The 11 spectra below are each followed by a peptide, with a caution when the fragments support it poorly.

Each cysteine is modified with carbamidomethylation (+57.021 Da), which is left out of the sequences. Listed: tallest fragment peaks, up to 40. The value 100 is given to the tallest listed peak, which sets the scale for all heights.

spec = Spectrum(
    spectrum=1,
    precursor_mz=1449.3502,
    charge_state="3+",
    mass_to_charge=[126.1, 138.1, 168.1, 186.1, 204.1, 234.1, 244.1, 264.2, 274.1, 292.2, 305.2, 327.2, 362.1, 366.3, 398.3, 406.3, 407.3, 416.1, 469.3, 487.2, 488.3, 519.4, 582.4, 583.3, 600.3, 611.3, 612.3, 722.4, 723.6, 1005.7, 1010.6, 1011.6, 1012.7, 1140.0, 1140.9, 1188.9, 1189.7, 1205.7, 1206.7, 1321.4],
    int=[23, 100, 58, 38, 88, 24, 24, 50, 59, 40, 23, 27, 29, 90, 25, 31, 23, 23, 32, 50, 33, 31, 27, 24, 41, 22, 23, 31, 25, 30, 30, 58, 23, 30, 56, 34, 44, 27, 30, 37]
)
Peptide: not identified

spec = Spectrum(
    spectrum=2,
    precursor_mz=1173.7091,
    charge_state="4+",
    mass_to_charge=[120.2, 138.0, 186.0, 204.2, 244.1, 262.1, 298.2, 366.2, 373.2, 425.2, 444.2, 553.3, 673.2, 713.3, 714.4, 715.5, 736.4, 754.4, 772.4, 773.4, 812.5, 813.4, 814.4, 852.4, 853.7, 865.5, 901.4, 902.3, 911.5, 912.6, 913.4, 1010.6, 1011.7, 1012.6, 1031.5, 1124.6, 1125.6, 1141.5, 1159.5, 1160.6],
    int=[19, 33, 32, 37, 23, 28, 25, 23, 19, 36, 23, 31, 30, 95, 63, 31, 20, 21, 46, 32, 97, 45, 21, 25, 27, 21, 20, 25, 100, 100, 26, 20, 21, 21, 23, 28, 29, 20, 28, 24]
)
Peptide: unknown

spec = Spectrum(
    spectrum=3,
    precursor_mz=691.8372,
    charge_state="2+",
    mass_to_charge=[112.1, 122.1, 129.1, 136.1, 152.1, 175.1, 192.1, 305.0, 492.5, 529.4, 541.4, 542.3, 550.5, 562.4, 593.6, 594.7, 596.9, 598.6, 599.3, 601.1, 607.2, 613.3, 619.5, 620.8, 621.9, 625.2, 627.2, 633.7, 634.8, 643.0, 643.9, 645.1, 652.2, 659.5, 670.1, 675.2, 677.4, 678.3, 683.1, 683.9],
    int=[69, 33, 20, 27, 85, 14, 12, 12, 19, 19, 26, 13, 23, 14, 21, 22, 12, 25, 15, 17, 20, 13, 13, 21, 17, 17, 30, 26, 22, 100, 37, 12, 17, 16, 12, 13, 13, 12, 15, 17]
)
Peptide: no reliable match

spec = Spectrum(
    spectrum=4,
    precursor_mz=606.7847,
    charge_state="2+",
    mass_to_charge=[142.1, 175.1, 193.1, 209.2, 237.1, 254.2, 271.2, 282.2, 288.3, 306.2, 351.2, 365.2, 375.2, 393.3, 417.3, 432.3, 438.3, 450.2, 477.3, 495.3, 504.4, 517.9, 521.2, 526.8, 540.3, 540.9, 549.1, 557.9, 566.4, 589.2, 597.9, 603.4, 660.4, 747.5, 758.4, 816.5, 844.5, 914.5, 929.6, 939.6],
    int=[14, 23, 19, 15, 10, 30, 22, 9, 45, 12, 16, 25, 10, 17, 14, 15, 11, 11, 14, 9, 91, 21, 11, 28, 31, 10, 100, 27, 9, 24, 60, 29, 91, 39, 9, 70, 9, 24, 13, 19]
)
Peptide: LS(ph)ATQQSELR
Posterior probability: 0.75
Other candidates: LSAT(ph)QQSELR - 0.20
Positional isomers that this scan does not fully resolve.
What each peak is, taking the likeliest candidate: {"175.1": "y(1)", "254.2": "b(3)-98", "271.2": "y(2)-17", "288.3": "y(2)", "417.3": "y(3)", "504.4": "y(4)", "557.9": "prec-98^2+", "597.9": "prec-18^2+", "844.5": "y(7)-17", "914.5": "y(8)-18"}

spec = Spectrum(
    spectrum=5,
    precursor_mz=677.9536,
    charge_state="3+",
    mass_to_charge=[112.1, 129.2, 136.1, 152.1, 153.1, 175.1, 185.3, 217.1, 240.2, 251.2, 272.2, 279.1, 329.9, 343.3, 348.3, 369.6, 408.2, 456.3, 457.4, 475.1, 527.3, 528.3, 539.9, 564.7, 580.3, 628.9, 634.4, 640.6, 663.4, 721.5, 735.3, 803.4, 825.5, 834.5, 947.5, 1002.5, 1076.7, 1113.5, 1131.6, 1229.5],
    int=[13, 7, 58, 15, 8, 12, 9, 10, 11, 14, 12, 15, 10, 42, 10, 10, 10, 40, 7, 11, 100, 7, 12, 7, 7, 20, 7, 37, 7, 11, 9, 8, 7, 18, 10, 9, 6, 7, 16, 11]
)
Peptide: SEEEVES(ph)DDEYLALPAR
Posterior probability: 0.80
Other candidates: S(ph)EEEVESDDEYLALPAR - 0.15
Positional isomers that this scan does not fully resolve.
What each peak is, taking the likeliest candidate: {"136.1": "immonium Y", "175.1": "y(1)", "217.1": "b(2)", "343.3": "y(3)", "456.3": "y(4)", "457.4": "y(4) isotope", "475.1": "b(4)", "527.3": "y(5)", "528.3": "y(5) isotope", "640.6": "y(6)", "803.4": "y(7)", "1002.5": "b(9)-98", "1131.6": "b(10)-98", "1229.5": "b(10)"}

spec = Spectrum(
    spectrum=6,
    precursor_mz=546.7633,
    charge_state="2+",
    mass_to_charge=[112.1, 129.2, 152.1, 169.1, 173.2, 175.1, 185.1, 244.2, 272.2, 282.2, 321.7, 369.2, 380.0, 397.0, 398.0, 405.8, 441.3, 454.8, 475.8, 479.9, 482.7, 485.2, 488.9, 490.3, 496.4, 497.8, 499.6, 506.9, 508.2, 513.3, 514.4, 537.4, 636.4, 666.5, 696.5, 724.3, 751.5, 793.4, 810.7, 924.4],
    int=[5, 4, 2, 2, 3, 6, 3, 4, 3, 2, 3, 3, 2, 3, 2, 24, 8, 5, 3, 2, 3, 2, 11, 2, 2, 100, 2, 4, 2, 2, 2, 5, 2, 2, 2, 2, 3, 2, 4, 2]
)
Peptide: PANQTT(ph)PKR
Posterior probability: 0.60
Other candidates: PANQT(ph)TPKR - 0.20
Positional isomers that this scan does not fully resolve.
What each peak is, taking the likeliest candidate: {"169.1": "b(2)", "175.1": "y(1)", "405.8": "y(6)^2+", "497.8": "prec-98^2+", "793.4": "y(6)-17"}

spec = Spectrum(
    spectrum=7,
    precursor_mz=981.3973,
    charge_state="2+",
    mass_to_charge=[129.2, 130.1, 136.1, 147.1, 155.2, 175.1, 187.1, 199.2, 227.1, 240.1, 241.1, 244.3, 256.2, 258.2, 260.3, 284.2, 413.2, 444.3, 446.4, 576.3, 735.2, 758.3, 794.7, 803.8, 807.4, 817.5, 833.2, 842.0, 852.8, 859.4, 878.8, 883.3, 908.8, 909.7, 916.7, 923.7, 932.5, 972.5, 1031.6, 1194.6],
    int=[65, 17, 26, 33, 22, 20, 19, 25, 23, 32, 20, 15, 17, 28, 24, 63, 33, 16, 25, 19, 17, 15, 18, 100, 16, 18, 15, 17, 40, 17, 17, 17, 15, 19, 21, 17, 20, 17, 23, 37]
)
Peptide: unassigned

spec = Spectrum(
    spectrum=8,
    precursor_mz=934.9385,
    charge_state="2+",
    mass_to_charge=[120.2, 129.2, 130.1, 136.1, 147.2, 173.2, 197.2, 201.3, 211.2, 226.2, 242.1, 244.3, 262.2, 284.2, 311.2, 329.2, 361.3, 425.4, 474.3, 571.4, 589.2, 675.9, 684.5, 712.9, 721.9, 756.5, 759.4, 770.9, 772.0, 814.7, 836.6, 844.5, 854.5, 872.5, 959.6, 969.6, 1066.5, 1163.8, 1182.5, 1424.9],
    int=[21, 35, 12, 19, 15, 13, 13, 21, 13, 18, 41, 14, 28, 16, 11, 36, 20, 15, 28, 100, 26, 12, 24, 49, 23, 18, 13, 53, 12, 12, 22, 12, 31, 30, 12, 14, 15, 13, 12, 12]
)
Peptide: GALSPGGFDDS(ph)TLPLVDK
Posterior probability: 0.70
Other candidates: GALSPGGFDDST(ph)LPLVDK - 0.30
Positional isomers that this scan does not fully resolve.
What each peak is, taking the likeliest candidate: {"120.2": "immonium F", "129.2": "b(2) or y(1)-18", "147.2": "y(1)", "242.1": "b(3)", "262.2": "y(2)", "311.2": "b(4)-18", "329.2": "b(4)", "361.3": "y(3)", "474.3": "y(4)", "571.4": "y(5)", "684.5": "y(6)", "721.9": "y(14)-98^2+", "770.9": "y(14)^2+", "814.7": "y(15)^2+", "854.5": "y(8)-98", "969.6": "y(9)-98", "1182.5": "y(10)"}

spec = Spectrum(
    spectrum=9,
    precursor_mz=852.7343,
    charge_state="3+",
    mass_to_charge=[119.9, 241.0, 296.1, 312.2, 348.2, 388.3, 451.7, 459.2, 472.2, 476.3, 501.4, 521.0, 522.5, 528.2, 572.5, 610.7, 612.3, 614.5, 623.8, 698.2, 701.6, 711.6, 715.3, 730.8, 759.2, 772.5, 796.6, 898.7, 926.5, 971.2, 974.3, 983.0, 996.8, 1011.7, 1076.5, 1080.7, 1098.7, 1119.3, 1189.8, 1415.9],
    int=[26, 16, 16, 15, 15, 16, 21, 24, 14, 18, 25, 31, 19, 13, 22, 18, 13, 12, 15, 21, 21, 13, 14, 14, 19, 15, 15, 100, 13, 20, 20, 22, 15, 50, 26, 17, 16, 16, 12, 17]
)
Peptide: QEAFLENEDLGNSLGS(ph)AEALLQK
Posterior probability: 0.98
What each peak is: {"312.2": "b(3)-17", "388.3": "y(3)", "476.3": "b(4)", "501.4": "y(4)", "572.5": "y(5)", "623.8": "b(11)^2+", "701.6": "y(6)", "772.5": "y(7)", "898.7": "y(9)-98", "1011.7": "y(10)-98", "1076.5": "b(9)", "1098.7": "y(11)-98"}

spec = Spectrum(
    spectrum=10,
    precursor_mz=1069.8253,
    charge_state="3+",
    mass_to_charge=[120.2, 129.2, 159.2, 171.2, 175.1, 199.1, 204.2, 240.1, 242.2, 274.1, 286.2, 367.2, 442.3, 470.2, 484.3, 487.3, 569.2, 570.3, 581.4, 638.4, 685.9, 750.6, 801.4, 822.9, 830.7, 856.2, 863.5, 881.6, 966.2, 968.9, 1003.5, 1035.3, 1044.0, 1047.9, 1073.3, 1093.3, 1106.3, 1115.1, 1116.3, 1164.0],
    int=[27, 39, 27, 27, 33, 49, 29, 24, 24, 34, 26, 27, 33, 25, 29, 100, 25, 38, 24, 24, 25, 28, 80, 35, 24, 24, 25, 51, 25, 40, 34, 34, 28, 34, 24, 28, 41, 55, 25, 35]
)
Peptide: not identified

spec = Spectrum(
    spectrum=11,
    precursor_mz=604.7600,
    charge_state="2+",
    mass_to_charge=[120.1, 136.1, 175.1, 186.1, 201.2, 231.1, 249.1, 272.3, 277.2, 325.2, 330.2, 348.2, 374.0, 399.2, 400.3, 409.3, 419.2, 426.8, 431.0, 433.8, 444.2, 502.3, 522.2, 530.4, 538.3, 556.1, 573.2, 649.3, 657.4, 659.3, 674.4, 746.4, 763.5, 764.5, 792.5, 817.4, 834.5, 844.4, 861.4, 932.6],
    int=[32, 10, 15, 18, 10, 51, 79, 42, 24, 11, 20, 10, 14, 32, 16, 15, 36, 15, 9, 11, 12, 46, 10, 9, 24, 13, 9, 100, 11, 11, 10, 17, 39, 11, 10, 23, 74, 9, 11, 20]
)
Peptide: EFANFT(ph)FPR
Posterior probability: 0.99
What each peak is: {"120.1": "immonium F", "175.1": "y(1)", "249.1": "a(2)", "272.3": "y(2)", "277.2": "b(2)", "330.2": "b(3)-18", "348.2": "b(3)", "419.2": "y(3)", "444.2": "b(4)-18", "502.3": "y(4)-98", "556.1": "prec-98^2+", "649.3": "y(5)-98", "763.5": "y(6)-98", "764.5": "y(6)-98 isotope", "834.5": "y(7)-98", "844.4": "y(6)-17", "861.4": "y(6)", "932.6": "y(7)"}

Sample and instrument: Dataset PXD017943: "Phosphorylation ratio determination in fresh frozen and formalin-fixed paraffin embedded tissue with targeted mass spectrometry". Source species: Homo sapiens. The spectra were recorded on Orbitrap Fusion Lumos. Fragment tolerance: 0.5 m/z.